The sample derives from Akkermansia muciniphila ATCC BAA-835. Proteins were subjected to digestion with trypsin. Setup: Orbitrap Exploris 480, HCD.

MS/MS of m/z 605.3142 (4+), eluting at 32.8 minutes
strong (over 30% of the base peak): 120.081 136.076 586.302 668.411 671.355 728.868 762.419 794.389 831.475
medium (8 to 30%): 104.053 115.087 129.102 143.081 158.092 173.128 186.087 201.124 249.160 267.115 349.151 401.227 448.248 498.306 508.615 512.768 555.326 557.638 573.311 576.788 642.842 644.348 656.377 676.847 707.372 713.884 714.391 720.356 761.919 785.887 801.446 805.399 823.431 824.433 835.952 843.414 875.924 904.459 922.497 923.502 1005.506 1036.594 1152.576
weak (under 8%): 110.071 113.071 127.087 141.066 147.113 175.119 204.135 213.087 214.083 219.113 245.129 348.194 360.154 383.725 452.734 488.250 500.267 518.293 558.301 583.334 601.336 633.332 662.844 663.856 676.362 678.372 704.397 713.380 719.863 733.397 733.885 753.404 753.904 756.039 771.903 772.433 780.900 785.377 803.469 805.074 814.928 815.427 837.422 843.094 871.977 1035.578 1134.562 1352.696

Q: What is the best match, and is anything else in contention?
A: KAQAVGLYMDGLFEEAHLRNR
Reliability: 99%
Alternative assignments: none close

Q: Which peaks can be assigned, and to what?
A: 120.081 [imm(F)], 136.076 [imm(Y)], 728.868 [y12^2], 671.355 [y11^2], 586.302 [y9^2], 794.389 [y13^2], 668.411 [b7], 831.475 [b8], 104.053 [imm(M)], 158.092 [y1-NH3], 555.326 [b6], 512.768 [y8^2], 875.924 [y14^2], 720.356 [y12-NH3^2], 448.248 [y7^2], 642.842 [y10^2], 498.306 [b5], 1134.562 [b11], 719.863 [y12-H2O^2], 785.377 [y13-H2O^2], 383.725 [y6^2], 662.844 [y11-NH3^2], 175.119 [y1], 110.071 [imm(H)], 678.372 [y5-NH3]
Further peaks fit a co-eluting peptide: AAFPDFKLVFTNKGEK (3+, m/z 604.66): 143.081 [b2], 147.113 [y1], 676.362 [y6], 823.431 [y7], 922.497 [y8], 1035.578 [y9]